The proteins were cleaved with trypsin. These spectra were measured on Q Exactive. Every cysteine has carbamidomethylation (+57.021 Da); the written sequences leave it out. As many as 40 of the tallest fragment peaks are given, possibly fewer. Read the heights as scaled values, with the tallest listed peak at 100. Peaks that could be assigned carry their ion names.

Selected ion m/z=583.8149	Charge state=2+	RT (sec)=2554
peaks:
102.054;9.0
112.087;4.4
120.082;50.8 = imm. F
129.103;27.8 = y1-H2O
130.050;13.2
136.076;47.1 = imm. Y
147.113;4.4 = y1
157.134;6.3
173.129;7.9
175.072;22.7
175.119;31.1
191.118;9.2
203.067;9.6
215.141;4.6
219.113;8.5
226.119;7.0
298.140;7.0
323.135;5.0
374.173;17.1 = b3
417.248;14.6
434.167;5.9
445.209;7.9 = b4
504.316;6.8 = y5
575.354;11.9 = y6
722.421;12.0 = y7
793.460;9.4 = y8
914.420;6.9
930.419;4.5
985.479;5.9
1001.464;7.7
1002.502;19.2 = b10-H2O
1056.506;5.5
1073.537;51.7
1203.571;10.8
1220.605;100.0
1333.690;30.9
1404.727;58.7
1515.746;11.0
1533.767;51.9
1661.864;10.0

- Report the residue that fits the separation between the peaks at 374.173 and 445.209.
  The difference is 71.036, which corresponds to alanine (A), residue mass 71.037.

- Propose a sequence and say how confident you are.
  [Gln->pyro-Glu]-QVYAFAAGTKK - 0.99
Likely interfering peptide: DSLENNKEAIFAANERDIER/4 at m/z 584.29, with 175.119 is y1, 203.067 is b2, 417.248 is y3, 930.419 is b8, 1001.464 is b9, 1073.537 is y9, 1220.605 is y10, 1333.690 is y11, 1404.727 is y12, 1533.767 is y13, 1661.864 is y14